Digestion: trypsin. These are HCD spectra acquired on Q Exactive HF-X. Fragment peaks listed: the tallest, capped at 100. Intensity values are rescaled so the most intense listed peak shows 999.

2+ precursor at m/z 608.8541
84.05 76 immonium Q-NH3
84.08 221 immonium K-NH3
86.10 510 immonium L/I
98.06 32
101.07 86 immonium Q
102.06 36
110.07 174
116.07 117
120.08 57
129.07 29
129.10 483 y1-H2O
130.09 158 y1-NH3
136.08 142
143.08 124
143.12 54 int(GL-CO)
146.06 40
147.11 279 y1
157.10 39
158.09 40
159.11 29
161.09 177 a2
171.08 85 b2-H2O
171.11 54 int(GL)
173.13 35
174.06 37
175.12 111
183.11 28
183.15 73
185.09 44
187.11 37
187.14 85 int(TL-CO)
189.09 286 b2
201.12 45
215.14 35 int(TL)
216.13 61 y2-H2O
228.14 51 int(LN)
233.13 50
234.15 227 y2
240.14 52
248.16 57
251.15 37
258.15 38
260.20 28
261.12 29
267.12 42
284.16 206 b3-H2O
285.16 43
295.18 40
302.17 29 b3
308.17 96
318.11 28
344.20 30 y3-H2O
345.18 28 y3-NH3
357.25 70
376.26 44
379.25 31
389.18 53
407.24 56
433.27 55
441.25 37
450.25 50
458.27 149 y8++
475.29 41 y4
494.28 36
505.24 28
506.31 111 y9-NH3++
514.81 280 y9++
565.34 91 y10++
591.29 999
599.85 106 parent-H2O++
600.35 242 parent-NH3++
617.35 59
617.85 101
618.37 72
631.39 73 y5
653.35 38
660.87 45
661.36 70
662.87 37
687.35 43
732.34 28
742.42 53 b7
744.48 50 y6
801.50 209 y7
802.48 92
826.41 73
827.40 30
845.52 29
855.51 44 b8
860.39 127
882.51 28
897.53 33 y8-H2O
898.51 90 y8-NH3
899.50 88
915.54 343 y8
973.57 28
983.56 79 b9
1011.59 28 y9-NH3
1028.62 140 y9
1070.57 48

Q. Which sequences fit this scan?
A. STLNGLRLQSK (0.99)

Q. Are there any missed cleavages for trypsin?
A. The sequence shows 1: after R7.

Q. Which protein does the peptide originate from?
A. ELAV-like protein 1 (Elavl1, P70372), residues 79 to 89.